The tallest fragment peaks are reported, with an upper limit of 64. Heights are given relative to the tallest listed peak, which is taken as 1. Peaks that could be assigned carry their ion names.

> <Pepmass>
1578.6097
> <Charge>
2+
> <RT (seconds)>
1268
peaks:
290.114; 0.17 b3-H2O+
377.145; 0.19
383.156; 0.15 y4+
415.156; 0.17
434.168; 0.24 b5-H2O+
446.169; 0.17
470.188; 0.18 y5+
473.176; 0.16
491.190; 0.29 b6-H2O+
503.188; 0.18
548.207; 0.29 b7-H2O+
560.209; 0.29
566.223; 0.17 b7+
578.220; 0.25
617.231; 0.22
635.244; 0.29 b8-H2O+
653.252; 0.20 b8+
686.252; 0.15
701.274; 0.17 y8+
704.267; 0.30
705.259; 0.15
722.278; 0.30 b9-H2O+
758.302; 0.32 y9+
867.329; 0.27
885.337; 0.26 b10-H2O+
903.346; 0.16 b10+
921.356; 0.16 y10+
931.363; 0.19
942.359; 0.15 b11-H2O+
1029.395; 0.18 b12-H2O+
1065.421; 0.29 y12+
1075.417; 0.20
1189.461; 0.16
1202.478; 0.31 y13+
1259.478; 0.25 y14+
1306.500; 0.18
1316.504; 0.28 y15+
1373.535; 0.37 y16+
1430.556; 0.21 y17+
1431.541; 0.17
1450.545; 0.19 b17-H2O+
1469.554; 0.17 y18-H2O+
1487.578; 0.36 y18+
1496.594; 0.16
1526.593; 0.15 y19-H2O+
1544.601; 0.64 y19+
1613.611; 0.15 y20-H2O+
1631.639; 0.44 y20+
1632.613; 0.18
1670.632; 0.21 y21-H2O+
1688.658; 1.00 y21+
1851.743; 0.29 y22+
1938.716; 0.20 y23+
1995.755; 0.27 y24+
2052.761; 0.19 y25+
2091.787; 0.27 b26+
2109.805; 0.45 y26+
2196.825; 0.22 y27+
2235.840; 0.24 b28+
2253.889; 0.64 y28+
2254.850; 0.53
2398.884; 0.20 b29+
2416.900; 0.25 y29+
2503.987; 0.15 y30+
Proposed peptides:
1. GSYGSGGSSYGSGGGSYGSGGGGGGHGSYGSGSSSGGY	very strong
Modifications: none; Precursor mass error: +1.6 ppm; Matched intensity: 74%; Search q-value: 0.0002; Organism: Homo sapiens; Neutral mass: 3155.205 Da; Specificity: one end was not made by the enzyme

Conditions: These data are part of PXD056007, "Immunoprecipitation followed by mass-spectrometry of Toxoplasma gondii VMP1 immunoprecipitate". Species of origin: Toxoplasma gondii RH. Sample conditions: strain: RH TIR1; material: tachyzoites grown in human foreskin fibroblasts; genotype: parental (RHTIR1); treatment: no auxin (IAA); time: 48 h post-infection; extract: anti-HA immunoprecipitate. Cleavage enzyme: trypsin. MS instrument: Q Exactive HF | fragmentation: HCD.